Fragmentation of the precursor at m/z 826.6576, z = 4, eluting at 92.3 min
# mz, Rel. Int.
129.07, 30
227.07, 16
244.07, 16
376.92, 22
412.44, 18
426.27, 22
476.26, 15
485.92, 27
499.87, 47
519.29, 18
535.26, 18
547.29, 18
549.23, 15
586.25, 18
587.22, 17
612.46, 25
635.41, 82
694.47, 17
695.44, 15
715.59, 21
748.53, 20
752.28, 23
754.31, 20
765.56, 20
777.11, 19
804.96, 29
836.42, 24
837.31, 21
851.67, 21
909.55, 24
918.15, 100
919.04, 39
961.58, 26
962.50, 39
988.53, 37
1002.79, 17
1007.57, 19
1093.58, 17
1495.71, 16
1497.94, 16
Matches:
#1 SQDHFHVFVGDLSPEISTDDIKAAFAPFGR: probable
PTMs: none | Chemical formula: C150H219N39O46 | Calculated monoisotopic mass: 3302.5996 Da | Explained intensity: 53% | Bonds covered: 14 of 29 | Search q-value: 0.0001 | Order not fixed by the main ion series: S1-H6, G10-D11, P14-E15, S17-K22, P27-R30
Fragment matches:
918.15  y17 2+
635.41  b11 2+
499.87  b8 2+
804.96  y15 2+
961.58  y18 2+
612.46  y17 3+
836.42  y8
752.28  b6
376.92  b6 2+
426.27  b7 2+
851.67  y24 3+ or b7
765.56  y7
748.53  y14 2+ or y7-NH3
547.29  y5
694.47  y6
1495.71  y14
476.26  y4
549.23  b9 2+

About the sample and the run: Material from Xenopus laevis was analysed. Sample conditions: material: egg extract; extract: biotinylated H3.3 N-terminal tail peptide pull-down, streptavidin beads. Peptides were generated by digestion with trypsin. Acquired on Orbitrap Fusion with HCD. MS2 resolution: low (0.5 m/z tolerance).